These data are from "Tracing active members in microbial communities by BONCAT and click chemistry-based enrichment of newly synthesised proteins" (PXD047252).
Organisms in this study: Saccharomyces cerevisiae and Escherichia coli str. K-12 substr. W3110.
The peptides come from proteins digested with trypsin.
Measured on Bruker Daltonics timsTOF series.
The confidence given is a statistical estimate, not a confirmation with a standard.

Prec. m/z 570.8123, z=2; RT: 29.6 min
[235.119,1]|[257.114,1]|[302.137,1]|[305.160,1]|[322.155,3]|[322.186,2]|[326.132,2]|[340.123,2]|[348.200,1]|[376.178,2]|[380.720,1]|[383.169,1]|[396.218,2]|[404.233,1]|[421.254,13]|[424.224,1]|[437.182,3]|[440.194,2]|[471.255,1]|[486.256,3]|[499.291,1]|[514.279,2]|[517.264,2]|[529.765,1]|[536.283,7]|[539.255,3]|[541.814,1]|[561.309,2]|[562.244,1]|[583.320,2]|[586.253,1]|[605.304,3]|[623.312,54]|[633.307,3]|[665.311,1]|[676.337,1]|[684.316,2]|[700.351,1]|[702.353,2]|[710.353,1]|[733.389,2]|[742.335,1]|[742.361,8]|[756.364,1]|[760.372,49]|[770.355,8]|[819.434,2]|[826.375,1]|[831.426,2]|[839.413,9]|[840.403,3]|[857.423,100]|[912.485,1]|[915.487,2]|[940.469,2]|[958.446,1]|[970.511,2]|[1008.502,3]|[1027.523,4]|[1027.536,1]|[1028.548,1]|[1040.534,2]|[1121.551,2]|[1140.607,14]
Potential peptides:
#1 LGLPHSDVFR: 0.99
Calculated monoisotopic mass: 1139.6087 Da
Precursor mass error: +1.1 ppm
Share of listed intensity explained: 77%
Backbone bonds with an ion: 8 of 9
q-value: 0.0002
From protein: Aconitate hydratase B (acnB, P36683)
Protein's organism: Escherichia coli
Precursor neutral mass: 1139.610 Da
Cleavage: one end was not made by the enzyme
Interpreted peaks:
322.186: y2 +FR
421.254: y3 +V
536.283: y4 +D
623.312: y5 +S
760.372: y6 +H
857.423: y7 +P
970.511: y8 +L
1027.536: y9 +G
819.434: b8
305.160: y2-NH3
404.233: y3-NH3
605.304: y5-H2O
742.361: y6-H2O
839.413: y7-H2O
840.403: y7-NH3
702.353: b7-H2O
1140.607: parent
235.119: internal-PH
302.137: internal-SDV
340.123: internal-HSD
348.200: internal-LPH
1028.548: y9 iso1